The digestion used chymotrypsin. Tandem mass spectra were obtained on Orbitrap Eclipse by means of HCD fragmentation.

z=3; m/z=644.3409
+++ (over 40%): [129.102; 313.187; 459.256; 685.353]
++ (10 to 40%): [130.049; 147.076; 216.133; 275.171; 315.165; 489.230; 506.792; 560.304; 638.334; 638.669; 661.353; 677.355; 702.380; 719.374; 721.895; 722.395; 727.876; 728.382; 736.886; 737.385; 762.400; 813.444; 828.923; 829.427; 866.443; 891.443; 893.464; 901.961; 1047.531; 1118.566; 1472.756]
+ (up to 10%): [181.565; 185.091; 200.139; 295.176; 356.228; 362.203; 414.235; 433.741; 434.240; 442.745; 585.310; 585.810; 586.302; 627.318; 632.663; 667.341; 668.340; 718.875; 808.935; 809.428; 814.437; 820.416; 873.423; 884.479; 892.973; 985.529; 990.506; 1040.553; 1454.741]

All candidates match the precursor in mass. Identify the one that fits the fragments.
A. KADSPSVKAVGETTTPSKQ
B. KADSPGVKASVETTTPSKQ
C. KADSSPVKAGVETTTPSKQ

KADSSPVKAGVETTTPSKQ, option C. Looking at matched b and y ions, we get 25 for A, 20 for B and 27 for C.

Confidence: high
Marked peaks:
ion	m/z
y(4)+	459.256
internal PSK	313.187
b(7)+	685.353
y(1)+	147.076
y(8)+	891.443
precursor-NH3+++	638.669
y(11)+	1118.566
y(10)+	1047.531
y(17)++	866.443
y(7)+	762.400
y(18)++	901.961
y(1)-NH3+	130.049
y(2)+	275.171
y(5)+	560.304
b(15)-H2O++ isotope	728.382
b(5)+	489.230
b(15)-H2O++	727.876
b(15)+	1472.756
b(8)+	813.444
b(15)++ isotope	737.385
b(15)++	736.886
b(17)++ isotope	829.427
b(14)-H2O++	677.355
y(14)++ isotope	722.395
internal SK	216.133
y(6)+	661.353
y(14)++	721.895
b(3)+	315.165
precursor-H2O+++	638.334
b(17)++	828.923
y(9)+	990.506
internal SP	185.091
b(9)++	442.745
b(9)+	884.479
internal TPSK	414.235
b(7)-H2O+	667.341
internal VKAG	356.228
internal PSK-H2O	295.176
y(3)+	362.203
b(13)-NH3++	627.318
b(2)+	200.139
b(18)++	892.973
b(9)-H2O++	433.741
b(12)++ isotope	585.810
b(17)-NH3++	820.416
b(12)++	585.310
y(8)-H2O+	873.423
b(15)-H2O+	1454.741
y(16)++	808.935